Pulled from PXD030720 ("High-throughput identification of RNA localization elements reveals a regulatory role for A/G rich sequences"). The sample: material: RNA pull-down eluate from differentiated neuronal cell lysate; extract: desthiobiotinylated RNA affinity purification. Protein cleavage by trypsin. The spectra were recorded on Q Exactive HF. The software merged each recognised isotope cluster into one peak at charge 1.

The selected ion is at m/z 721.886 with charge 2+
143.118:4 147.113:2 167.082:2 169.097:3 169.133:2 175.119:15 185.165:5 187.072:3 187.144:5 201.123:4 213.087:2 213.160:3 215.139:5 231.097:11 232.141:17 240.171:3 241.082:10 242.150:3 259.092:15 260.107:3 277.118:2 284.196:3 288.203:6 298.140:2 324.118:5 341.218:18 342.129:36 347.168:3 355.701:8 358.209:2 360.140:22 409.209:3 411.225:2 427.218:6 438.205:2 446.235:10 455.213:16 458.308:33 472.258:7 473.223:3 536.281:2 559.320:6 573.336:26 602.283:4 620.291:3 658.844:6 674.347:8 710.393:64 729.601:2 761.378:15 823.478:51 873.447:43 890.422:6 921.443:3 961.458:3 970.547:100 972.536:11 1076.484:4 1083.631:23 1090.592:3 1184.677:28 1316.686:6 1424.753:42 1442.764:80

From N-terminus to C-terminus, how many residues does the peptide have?
12 residues long.

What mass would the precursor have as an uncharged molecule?
With 1.00728 as the proton mass, (m/z − 1.00728) × 2 = 1441.757 Da.

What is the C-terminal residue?
Arginine, R.

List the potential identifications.
EETIFLHDGLIR (99%)

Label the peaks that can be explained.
{"y8": 970.547, "prec": 1442.764, "y6": 710.393, "y7": 823.478, "b3-H2O": 342.129, "y4": 458.308, "y10": 1184.677, "y5": 573.336, "y9": 1083.631, "b3": 360.140, "b4-H2O": 455.213, "b2": 259.092, "y1": 175.119, "a2": 231.097, "b2-H2O": 241.082, "y6(2+)": 355.701, "y2": 288.203, "int(TI-CO)": 187.144, "int(TI)": 215.139, "b5-H2O": 602.283, "b4": 473.223, "int(GLI)": 284.196, "b5": 620.291}

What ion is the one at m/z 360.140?
m/z 360.140 represents b3, namely the first 3 residues (EET), charge 1+.